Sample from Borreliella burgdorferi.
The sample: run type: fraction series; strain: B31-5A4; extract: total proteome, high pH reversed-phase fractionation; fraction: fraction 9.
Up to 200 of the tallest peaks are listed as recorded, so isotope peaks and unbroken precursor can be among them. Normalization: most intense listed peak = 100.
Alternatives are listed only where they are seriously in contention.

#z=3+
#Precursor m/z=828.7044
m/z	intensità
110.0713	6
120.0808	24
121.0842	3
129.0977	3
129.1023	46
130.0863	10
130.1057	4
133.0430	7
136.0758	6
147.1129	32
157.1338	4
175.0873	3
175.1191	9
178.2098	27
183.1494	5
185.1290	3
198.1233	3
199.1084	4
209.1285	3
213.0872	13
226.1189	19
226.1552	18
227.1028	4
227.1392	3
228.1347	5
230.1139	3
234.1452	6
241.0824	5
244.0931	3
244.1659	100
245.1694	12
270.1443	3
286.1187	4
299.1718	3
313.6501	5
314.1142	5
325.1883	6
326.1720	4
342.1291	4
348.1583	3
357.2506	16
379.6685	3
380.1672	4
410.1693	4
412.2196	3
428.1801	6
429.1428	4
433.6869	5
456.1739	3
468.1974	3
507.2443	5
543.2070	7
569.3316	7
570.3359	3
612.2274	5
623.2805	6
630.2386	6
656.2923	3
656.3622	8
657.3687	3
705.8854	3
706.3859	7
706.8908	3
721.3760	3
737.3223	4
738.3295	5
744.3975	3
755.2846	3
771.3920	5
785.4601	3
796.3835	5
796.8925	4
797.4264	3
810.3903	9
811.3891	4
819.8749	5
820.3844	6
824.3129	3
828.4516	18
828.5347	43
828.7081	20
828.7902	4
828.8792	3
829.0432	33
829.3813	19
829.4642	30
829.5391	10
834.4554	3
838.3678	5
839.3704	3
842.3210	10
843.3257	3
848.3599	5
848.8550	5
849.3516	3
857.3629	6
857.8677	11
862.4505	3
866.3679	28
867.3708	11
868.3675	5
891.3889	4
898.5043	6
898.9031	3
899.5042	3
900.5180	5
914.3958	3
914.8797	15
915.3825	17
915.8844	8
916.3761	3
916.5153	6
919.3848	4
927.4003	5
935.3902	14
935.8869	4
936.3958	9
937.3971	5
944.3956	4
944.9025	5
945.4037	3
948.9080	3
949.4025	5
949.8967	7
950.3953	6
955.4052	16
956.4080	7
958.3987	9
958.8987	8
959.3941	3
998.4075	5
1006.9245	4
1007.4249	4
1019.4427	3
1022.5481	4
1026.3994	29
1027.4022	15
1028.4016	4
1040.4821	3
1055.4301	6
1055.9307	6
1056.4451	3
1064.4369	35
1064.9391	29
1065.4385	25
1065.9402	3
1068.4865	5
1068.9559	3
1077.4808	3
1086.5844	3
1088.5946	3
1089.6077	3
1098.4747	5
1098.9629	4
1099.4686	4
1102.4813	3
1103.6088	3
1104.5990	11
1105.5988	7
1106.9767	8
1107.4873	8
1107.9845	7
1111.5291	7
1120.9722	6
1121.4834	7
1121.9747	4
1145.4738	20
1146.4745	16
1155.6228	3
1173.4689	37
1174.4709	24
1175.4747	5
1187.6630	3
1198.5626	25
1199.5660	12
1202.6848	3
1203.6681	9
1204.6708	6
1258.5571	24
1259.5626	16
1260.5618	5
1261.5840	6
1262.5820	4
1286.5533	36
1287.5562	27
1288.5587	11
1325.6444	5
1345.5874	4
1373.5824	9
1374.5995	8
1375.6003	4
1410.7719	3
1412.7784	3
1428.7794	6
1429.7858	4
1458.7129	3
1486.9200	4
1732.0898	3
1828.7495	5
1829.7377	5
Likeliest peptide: unknown